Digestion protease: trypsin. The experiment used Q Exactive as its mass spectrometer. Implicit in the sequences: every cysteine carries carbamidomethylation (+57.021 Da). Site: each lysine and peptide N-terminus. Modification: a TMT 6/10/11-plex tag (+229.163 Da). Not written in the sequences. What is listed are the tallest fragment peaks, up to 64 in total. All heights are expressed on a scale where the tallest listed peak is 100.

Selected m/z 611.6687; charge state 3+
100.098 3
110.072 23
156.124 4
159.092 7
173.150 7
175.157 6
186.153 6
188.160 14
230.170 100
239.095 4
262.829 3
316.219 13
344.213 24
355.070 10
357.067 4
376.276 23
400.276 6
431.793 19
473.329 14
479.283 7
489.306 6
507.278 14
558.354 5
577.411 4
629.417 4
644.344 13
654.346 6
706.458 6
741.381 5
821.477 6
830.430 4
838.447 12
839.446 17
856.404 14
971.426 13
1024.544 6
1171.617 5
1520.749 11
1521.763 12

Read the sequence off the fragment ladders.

Precursor (3+) at m/z 611.6687: neutral mass 1831.984 Da.

Here is the b series, read from the N-terminus and starting from a proton (1.007):
b1 344.213: +343.206 = N with the terminal +229.16
b2 507.278: +163.065 = Y
b3 654.346: +147.068 = F
b4 741.381: +87.035 = S
b5 856.404: +115.023 = D
b6 971.426: +115.022 = D
MH+ less water exceeds the last b ion by 843.55, corresponding to an open gap

Together the steps give NYFSDD<gap 843.55>, with each open stretch written as its mass.

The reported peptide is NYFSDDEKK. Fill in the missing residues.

EK[+229.1629]K[+229.1629] weighs 843.558, for the gap of 843.55.
Peptide mass: 1831.992 Da (calculated).

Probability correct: 0.99
Fragment matches: 230.170: tag ion; 316.219: a1; 344.213: b1; 376.276: y1; 431.793: y3++; 479.283: a2; 489.306: y4++; 507.278: b2; 654.346: b3; 741.381: b4; 856.404: b5; 971.426: b6